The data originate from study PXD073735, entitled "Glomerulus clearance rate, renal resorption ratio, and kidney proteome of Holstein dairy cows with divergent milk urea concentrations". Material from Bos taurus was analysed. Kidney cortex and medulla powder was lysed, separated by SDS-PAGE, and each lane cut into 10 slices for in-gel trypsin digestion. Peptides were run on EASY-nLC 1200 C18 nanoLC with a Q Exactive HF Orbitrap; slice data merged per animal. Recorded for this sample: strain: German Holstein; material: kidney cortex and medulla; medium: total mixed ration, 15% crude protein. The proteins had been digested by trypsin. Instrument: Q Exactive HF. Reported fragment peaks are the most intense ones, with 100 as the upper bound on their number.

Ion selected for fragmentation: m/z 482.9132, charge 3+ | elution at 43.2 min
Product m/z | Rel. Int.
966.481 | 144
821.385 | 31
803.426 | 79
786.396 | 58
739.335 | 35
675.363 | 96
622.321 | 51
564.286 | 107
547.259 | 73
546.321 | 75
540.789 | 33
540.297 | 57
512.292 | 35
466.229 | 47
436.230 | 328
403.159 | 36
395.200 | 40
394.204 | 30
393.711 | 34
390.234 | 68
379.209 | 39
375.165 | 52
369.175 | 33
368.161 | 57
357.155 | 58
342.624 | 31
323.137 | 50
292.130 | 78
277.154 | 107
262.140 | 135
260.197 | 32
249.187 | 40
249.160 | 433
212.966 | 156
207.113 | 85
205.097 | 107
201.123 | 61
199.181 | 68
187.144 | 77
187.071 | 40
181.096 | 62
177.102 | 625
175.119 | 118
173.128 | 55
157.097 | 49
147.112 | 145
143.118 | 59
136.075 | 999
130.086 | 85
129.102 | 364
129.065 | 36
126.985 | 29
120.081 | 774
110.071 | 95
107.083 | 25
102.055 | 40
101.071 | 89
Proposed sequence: GFYIYQEGVKN(deam)K
How sure: 0.99
Modifications: deamidation on N11
Formula: C68H99N15O20
Calculated monoisotopic mass: 1445.7191 Da
Precursor error: -0.9 ppm
Explained intensity: 69%
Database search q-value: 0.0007
Observed mass: 1445.718 Da
Ion assignments:
147.112	y1
262.140	y2
390.234	y3
546.321	y5
675.363	y6
803.426	y7
966.481	y8
540.297	y9^2
205.097	b2
368.161	b3
129.102	y1-18
130.086	y1-17
786.396	y7-17
177.102	a2
157.097	internal-GV
187.071	internal-EG
249.160	internal-YI-28
277.154	internal-YI
292.130	internal-YQ
101.071	imm. Q
102.055	imm. E
120.081	imm. F
136.075	imm. Y